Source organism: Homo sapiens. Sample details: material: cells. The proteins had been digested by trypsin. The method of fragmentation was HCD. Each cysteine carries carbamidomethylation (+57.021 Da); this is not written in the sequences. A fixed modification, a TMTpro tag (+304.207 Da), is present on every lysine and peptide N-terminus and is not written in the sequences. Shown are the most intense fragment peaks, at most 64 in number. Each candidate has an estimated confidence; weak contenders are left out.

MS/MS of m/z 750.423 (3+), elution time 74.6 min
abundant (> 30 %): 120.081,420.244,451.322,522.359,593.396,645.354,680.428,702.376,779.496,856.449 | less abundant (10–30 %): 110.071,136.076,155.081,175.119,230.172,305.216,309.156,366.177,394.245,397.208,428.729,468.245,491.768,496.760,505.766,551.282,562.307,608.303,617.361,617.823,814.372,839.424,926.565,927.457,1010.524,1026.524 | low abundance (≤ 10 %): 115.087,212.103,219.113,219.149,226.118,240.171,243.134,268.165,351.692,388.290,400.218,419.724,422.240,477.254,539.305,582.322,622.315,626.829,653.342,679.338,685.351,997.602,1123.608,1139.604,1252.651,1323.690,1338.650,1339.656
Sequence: DPQGPGPGLEAFVSAAK (99%)
Molecular formula: C89[13C]14H163N21[15N]4O30 | Monoisotopic mass: 2248.2349 Da | Intensity explained: 72% | Bonds covered: 13 of 16 | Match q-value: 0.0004 | Taxon: Homo sapiens | Measured neutral mass: 2248.247 Da | Order not shown by the fragments: P2-Q3, P5-G6, P7-G8
Fragment matches:
- y1, 451.32
- y2, 522.36
- y3, 593.40
- y4, 680.43
- y5, 779.50
- y6, 926.57
- y7, 997.60
- b1, 420.24
- b3, 645.35
- b4, 702.38
- b6, 856.45
- b8, 1010.52
- b9, 1123.61
- b10, 1252.65
- b11, 1323.69
- b4-17, 685.35
- b6-17, 839.42
- a3, 617.36
- int GP, 155.08
- int GPG, 212.10
- int AF, 219.11
- int PQ, 226.12
- int LE, 243.13
- int PGL, 268.17
- int GPGP, 309.16
- int PGLE, 397.21
- int PGPGL, 422.24
- int PGLEA, 468.25
- int PGPGLE, 551.28
- imm. F, 120.08
- intact tag, 305.22